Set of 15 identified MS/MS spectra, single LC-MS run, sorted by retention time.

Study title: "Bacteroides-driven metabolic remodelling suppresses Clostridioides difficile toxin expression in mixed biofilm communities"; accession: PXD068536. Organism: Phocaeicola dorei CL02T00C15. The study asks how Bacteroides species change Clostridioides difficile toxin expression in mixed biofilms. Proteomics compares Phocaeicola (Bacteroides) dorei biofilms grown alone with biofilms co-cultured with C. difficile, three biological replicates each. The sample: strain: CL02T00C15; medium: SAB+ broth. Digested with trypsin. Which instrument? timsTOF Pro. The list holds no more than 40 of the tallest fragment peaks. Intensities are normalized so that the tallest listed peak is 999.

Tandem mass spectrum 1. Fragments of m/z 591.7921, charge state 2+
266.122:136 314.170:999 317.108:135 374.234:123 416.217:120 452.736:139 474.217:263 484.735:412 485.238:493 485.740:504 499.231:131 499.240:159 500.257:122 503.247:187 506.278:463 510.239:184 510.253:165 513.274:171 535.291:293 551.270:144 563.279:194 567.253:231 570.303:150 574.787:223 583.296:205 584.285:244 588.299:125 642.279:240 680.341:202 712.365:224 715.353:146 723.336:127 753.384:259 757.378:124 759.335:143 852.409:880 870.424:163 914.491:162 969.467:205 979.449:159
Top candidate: GSGDIHISPDGK (prob. 0.99)
Mass error: +1.7 ppm
Observed mass: 1181.570 Da
Explained peaks: {"y5-H2O": 485.238, "y7": 753.384, "b6": 567.253, "b7": 680.341, "y11^2": 563.279, "y5": 503.247, "b10": 979.449, "b4": 317.108, "y4": 416.217}

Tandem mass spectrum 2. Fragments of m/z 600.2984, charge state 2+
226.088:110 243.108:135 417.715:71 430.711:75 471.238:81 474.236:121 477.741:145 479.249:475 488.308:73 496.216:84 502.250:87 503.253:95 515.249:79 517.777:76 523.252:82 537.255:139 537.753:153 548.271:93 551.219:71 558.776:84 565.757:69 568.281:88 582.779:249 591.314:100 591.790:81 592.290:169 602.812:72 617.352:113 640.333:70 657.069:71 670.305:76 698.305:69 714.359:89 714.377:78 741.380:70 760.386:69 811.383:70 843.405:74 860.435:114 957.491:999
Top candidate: NQPQDEEVLK (prob. 0.90)
Mass error: -0.6 ppm
Protein: Protein GrpE (grpE, A0A4R4I5U3)
Residues: 20-29
Taxon: Phocaeicola dorei
Observed mass: 1198.582 Da
Explained peaks: {"y8": 957.491, "y8^2": 479.249, "b2": 243.108, "y7": 860.435, "y5": 617.352, "parent-NH3^2": 591.790, "y7-NH3": 843.405, "y4": 488.308}

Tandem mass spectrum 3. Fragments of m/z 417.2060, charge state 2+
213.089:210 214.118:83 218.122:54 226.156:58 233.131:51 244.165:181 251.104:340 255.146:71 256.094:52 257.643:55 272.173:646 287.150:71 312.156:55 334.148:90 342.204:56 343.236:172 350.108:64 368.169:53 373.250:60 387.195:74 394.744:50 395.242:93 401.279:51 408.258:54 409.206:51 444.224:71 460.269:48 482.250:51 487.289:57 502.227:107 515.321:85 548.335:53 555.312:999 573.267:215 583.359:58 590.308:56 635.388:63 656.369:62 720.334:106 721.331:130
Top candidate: LFADDPR (prob. 0.90)
Mass error: -12.5 ppm
Protein: Phosphopantetheine adenylyltransferase (coaD, A0A1Y4PF66)
Residues: 57-63
Taxon: Phocaeicola dorei
Observed mass: 832.397 Da
Explained peaks: {"y2": 272.173, "y5": 573.267, "y4": 502.227, "y6": 720.334, "y2-NH3": 255.146}

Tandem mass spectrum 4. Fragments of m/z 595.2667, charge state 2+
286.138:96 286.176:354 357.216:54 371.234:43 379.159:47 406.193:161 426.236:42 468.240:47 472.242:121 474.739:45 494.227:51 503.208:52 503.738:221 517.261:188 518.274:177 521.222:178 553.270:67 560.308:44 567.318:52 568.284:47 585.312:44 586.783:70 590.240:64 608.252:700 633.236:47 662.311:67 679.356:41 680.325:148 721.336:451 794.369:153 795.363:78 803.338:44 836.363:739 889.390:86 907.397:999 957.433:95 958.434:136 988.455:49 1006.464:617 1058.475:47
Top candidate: MTYNYPDASK (prob. 0.90)
Mass error: +5.6 ppm
Observed mass: 1188.519 Da
Explained peaks: {"y5": 517.261, "y7": 794.369, "y6": 680.325, "y8": 957.433, "y6-H2O": 662.311, "y9": 1058.475}

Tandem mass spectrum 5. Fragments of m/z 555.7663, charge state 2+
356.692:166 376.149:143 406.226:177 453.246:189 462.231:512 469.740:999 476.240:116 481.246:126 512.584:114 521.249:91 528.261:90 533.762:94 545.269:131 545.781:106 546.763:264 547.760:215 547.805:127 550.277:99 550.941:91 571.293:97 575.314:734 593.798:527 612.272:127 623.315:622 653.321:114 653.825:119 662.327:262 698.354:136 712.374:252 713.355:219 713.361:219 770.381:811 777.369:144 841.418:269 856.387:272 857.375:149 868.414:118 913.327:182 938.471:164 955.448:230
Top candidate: GDPAFGYNAAK (prob. 0.90)
Mass error: +3.5 ppm
Observed mass: 1109.518 Da
Explained peaks: {"y9^2": 469.740, "y7": 770.381, "y6": 623.315, "y8": 841.418, "parent-H2O^2": 546.763, "y9": 938.471}

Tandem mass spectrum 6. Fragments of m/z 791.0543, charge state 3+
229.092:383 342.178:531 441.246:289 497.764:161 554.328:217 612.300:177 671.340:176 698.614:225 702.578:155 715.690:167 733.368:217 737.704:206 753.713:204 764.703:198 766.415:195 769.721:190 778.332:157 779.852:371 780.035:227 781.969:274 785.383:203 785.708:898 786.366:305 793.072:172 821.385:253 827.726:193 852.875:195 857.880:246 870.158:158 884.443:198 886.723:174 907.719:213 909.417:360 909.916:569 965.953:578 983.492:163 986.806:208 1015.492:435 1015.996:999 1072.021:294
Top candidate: NNIVLLM[Oxidation]GHGNPDENYNANKK (prob. 0.90)
Mass error: +1.0 ppm
Observed mass: 2370.141 Da
Explained peaks: {"y18^2 13C": 1015.996, "y17^2": 965.953, "y16^2 13C": 909.916, "b3": 342.178, "y18^2": 1015.492, "b2": 229.092, "y16^2": 909.417, "y19^2": 1072.021, "b4": 441.246, "b5": 554.328, "parent-NH3^3": 785.383, "y15^2": 852.875, "parent-CH4SO^3": 769.721, "y18-CH4SO^2": 983.492}

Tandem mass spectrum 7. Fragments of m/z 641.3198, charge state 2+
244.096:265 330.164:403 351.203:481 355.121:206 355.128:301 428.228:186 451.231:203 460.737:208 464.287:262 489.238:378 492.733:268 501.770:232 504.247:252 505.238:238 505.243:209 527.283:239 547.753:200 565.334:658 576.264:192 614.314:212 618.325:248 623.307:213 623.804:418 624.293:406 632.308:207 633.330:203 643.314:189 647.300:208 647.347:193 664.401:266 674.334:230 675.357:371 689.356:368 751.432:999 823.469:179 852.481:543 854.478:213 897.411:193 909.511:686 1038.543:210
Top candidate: ENEGTSVTLGFK (prob. 0.99)
Mass error: +0.2 ppm
Observed mass: 1280.625 Da
Explained peaks: {"y7": 751.432, "y9": 909.511, "y5": 565.334, "y8": 852.481, "y3": 351.203, "b3-H2O": 355.128, "y6": 664.401, "b2": 244.096, "y4": 464.287, "y10": 1038.543, "parent-H2O^2": 632.308}

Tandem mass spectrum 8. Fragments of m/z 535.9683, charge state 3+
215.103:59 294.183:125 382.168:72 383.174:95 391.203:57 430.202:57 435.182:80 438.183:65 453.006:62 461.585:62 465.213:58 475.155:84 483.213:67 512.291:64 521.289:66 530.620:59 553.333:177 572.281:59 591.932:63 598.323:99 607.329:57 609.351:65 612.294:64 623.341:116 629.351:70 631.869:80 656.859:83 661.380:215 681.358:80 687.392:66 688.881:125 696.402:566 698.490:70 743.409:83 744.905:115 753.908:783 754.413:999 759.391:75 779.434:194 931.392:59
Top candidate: VDANTVKVELKDFK (prob. 0.90)
Mass error: +3.5 ppm
Protein: Calycin-like domain-containing protein (CE91St7_02860, A0A076IZW6)
Residues: 62-75
Taxon: Phocaeicola dorei
Observed mass: 1604.883 Da
Explained peaks: {"y13^2 13C": 754.413, "y13^2": 753.908, "y12^2": 696.402, "y6": 779.434, "y9^2": 553.333, "y2": 294.183, "y13-H2O^2": 744.905, "b12^2": 656.859, "b4-H2O": 382.168, "b5-H2O": 483.213, "y12-H2O^2": 687.392, "b2": 215.103, "y3-H2O": 391.203}

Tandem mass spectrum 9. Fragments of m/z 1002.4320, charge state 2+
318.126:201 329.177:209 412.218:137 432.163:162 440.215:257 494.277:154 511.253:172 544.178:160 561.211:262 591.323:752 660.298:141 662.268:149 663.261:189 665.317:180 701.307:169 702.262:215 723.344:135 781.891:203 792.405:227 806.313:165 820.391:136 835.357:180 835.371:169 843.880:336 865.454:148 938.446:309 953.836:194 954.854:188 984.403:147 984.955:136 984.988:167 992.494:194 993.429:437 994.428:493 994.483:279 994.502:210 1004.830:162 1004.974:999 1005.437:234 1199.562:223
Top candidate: MWNETGSGYDASNPYVGR (prob. 0.90)
Mass error: +0.8 ppm
Protein: RagB/SusD family nutrient uptake outer membrane protein (DWW04_15445, A0A0K2HQI7)
Residues: 335-352
Taxon: Phocaeicola dorei
Observed mass: 2002.849 Da
Explained peaks: {"y5": 591.323, "parent-H2O^2": 993.429, "y16^2": 843.880, "b4": 561.211, "y7": 792.405, "b6-NH3": 702.262, "b2": 318.126, "y16-NH3^2": 835.357, "b7": 806.313, "b3": 432.163, "b4-NH3": 544.178, "y4": 494.277, "b5": 662.268}

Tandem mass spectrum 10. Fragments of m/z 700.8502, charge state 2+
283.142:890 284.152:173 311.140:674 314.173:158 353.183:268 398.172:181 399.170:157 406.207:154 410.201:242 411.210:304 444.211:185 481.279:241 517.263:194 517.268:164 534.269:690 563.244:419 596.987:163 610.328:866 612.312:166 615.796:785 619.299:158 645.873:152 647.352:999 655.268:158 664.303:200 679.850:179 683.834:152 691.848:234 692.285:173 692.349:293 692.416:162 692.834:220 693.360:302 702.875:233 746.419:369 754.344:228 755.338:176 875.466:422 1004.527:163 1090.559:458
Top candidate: FYSQEVLQQMK (prob. 0.99)
Mass error: +3.8 ppm
Protein: Aspartate--tRNA ligase (aspS, A0A5C6L854)
Residues: 367-377
Taxon: Phocaeicola dorei
Observed mass: 1399.686 Da
Explained peaks: {"y5": 647.352, "a2": 283.142, "y4": 534.269, "b2": 311.140, "y9": 1090.559, "y7": 875.466, "y6": 746.419, "parent-H2O^2 13C": 692.349, "parent-H2O^2": 691.848, "b6": 754.344, "int SQEV": 444.211, "b3": 398.172, "b5": 655.268, "y3": 406.207}

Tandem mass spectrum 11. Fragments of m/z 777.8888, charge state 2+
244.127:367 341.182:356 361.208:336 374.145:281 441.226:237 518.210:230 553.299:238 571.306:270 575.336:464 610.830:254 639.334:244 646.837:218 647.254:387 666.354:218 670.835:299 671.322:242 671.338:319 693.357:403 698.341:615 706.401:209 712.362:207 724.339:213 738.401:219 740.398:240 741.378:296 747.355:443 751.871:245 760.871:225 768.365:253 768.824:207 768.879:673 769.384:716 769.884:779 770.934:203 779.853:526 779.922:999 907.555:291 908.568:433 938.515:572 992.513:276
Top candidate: AAGSNSESLYTLVDK (prob. 0.90)
Mass error: +3.7 ppm
Observed mass: 1553.763 Da
Explained peaks: {"parent-NH3^2 13C": 769.884, "parent-NH3^2": 769.384, "parent-H2O^2": 768.879, "y13-NH3^2": 698.341, "y8": 938.515, "y5": 575.336, "y2-H2O": 244.127, "y3": 361.208, "y6": 738.401}

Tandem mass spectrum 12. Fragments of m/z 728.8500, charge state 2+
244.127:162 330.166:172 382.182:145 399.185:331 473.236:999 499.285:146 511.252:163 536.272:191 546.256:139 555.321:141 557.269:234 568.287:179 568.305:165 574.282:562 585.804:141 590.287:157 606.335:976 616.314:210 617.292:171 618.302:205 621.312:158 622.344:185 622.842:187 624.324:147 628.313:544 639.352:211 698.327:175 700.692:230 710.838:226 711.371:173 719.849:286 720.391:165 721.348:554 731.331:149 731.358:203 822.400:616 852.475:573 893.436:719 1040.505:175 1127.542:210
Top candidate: ETVSFATFTPDNK (prob. 0.99)
Mass error: -1.9 ppm
Observed mass: 1455.685 Da
Explained peaks: {"y4": 473.236, "y8": 893.436, "y7": 822.400, "y5": 574.282, "y6": 721.348, "b4-H2O": 399.185, "parent-H2O^2": 719.849, "y10": 1127.542, "y9": 1040.505, "b3": 330.166, "b6-H2O": 617.292, "y2-NH3": 244.127, "b5-H2O": 546.256}

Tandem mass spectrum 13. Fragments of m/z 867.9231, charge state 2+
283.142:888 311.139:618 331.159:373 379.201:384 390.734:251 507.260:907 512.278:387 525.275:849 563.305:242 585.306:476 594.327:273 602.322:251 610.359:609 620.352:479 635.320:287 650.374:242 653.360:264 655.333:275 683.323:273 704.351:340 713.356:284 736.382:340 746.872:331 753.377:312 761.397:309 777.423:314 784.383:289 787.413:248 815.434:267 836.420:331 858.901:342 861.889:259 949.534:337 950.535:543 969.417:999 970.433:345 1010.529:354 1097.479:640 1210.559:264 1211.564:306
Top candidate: FYITIQSLDSDGM[Oxidation]TK (prob. 0.90)
Mass error: +7.7 ppm
Observed mass: 1733.832 Da
Explained peaks: {"y9": 969.417, "b4-H2O": 507.260, "a2": 283.142, "b4": 525.275, "y10": 1097.479, "b2": 311.139, "b7-NH3": 836.420, "y11 13C": 1211.564, "y11": 1210.559}

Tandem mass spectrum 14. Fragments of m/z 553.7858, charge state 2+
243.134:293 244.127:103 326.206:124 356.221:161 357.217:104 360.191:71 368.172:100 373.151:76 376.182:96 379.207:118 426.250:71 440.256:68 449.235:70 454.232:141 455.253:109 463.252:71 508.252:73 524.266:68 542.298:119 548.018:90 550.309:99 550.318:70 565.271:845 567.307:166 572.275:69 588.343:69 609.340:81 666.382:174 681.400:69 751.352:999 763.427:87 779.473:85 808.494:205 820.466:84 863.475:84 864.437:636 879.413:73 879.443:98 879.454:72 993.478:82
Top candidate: IELWGEFGR (prob. 0.99)
Mass error: +1.3 ppm
Observed mass: 1105.557 Da
Explained peaks: {"y6": 751.352, "y5": 565.271, "y7": 864.437, "b2": 243.134, "b3": 356.221, "b4": 542.298, "y3": 379.207, "y6^2": 376.182, "y8": 993.478, "int WGE": 373.151, "y4": 508.252}

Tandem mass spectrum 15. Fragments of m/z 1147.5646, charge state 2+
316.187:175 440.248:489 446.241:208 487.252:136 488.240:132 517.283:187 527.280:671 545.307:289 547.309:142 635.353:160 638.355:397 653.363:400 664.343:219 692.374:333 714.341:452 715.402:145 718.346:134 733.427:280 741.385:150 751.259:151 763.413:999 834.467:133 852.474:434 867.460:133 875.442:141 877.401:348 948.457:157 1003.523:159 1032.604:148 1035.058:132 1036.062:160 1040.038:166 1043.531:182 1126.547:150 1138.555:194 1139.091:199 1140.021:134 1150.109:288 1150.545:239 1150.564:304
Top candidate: VGAAFVFAPSVEEIYPEPDTR (prob. 0.90)
Mass error: -5.2 ppm
Protein: Pantothenate synthetase (panC, A0AAE4LQM5)
Residues: 85-105
Taxon: Phocaeicola dorei
Observed mass: 2293.115 Da
Explained peaks: {"b8": 763.413, "y6": 714.341, "y7": 877.401, "b7": 692.374, "b6": 545.307, "b5": 446.241, "parent-H2O^2": 1138.555, "y4": 488.240}